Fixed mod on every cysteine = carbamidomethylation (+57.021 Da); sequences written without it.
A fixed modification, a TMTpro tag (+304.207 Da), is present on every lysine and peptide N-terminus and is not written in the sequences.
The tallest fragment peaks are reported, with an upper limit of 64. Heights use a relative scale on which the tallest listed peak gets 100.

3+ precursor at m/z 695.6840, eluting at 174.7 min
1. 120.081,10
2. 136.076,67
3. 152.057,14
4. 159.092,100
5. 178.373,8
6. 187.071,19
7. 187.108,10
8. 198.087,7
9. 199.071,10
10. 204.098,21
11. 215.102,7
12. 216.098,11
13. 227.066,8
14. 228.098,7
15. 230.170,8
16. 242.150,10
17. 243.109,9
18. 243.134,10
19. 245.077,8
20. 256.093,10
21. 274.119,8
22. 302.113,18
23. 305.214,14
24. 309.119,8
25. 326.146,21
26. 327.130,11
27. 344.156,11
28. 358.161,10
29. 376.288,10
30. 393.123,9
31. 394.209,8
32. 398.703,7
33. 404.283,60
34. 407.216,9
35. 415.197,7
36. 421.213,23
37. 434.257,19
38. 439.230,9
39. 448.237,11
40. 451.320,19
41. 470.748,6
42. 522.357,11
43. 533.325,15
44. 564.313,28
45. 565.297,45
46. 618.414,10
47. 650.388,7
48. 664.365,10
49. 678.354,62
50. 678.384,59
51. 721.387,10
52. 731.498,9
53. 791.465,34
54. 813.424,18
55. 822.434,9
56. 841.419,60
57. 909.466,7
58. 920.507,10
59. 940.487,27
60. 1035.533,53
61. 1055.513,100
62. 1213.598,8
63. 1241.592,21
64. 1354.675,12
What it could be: {"VCNYVDWIQNTIAAN": 0.99}
Modifications: only the fixed ones; Molecular formula: C86[13C]7H142N22[15N]2O28S; Monoisotopic mass: 2084.0322 Da; Precursor error: -1.0 ppm; Neutral mass: 2084.030 Da
Explained peaks: imm W (159.092) | b6+ (1055.513) | imm Y (136.076) | b3+ (678.354) | b4+ (841.419) | b1+ (404.283) | b2+ (564.313) | b5+ (940.487) | y2+ (204.098) | b7+ (1241.592) | int QNT-H2O (326.146) | y2-NH3+ (187.071) | a4+ (813.424) | int DW (302.113) | intact tag (305.214) | b8+ (1354.675) | int QNT (344.156) | int NT (216.098) | a1+ (376.288) | int IQ (242.150) | int VD-CO (187.108) | int QN (243.109) | int DW-CO (274.119) | a7+ (1213.598) | int VD (215.102) | int DWI (415.197) | int NT-H2O (198.087)

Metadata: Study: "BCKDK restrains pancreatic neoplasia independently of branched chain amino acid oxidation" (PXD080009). organism=Mus musculus. Mouse pancreas tissue from a KRAS G12D PanIN model was analysed to study the role of BCKDK and BCKDH complex loss in pancreatic neoplasia. Phosphopeptides were enriched and quantified with TMT 16-plex labelling. Experimental condition: material: pancreas tissue; extract: phosphopeptide enrichment (Fe-NTA). The digest was prepared with trypsin. Measured on Orbitrap Fusion Lumos (HCD).